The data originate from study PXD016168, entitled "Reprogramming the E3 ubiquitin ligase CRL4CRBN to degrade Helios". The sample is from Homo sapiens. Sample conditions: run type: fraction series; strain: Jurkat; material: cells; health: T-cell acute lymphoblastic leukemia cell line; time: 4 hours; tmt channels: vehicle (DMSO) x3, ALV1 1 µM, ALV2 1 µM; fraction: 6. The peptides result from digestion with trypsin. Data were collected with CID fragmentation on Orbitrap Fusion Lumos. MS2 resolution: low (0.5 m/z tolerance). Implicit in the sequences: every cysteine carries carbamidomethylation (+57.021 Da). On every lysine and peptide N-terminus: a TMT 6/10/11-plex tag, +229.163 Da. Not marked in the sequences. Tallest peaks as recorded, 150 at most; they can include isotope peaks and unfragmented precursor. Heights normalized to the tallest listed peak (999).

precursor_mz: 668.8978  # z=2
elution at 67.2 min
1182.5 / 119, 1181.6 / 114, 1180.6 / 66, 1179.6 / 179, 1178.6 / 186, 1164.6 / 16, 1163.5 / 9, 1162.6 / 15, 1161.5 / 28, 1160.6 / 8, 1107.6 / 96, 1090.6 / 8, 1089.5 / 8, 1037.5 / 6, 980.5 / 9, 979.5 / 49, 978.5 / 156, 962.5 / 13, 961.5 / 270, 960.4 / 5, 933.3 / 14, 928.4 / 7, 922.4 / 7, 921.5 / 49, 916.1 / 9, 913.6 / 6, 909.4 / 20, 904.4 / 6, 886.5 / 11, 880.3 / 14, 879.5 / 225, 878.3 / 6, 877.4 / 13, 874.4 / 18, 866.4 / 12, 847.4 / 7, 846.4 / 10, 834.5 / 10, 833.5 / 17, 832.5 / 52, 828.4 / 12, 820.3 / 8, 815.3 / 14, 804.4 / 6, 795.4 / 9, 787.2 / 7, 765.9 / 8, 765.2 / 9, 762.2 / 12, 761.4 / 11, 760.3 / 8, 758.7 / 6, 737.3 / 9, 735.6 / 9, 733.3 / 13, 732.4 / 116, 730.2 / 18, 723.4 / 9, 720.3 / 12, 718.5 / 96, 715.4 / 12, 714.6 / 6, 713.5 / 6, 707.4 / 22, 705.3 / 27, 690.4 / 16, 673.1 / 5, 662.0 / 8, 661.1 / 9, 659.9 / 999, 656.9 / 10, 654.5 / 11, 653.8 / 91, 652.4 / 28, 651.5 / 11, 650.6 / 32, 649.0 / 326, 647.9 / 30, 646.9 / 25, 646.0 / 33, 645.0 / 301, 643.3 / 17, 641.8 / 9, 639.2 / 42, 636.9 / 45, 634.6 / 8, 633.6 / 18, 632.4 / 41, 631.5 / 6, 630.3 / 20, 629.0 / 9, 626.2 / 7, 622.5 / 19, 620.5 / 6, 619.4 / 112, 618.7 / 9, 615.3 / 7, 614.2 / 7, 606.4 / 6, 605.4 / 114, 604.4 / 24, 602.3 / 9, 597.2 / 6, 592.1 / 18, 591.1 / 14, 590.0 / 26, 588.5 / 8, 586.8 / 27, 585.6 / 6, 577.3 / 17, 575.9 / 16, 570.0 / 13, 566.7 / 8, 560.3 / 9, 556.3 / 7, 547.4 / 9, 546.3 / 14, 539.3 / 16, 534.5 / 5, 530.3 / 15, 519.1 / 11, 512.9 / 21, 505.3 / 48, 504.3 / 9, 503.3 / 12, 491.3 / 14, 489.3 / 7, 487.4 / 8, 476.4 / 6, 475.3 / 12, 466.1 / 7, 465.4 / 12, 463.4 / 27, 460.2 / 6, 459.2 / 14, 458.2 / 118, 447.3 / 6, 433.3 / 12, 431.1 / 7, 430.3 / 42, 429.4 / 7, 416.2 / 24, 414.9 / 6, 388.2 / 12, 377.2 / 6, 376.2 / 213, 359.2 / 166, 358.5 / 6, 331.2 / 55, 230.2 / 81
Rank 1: EVFLNEK
ID confidence: high, 99%
Formula: C56[13C]8H103N11[15N]2O17
Calculated mass: 1335.7804 Da
Error: +0.5 ppm
Matched intensity: 49%
Backbone bonds with an ion: 6 of 6
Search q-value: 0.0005
Neutral mass: 1335.781 Da
Residues the ladder does not order: none
Peak identities: a(1) at 331.2, b(1) at 359.2, y(1) at 376.2, y(1) iso1 at 377.2, a(2) at 430.3, b(2) at 458.2, b(2) iso1 at 459.2, y(2) at 505.3, b(3) at 605.4, b(3) iso1 at 606.4, y(3) at 619.4, y(3) iso1 at 620.5, precursor-H2O²⁺ at 659.9, b(4) at 718.5, y(4) at 732.4, y(4) iso1 at 733.3, b(5) at 832.5, b(5) iso1 at 833.5, y(5) at 879.5, y(5) iso1 at 880.3, b(6) at 961.5, b(6) iso1 at 962.5, y(6) at 978.5, y(6) iso1 at 979.5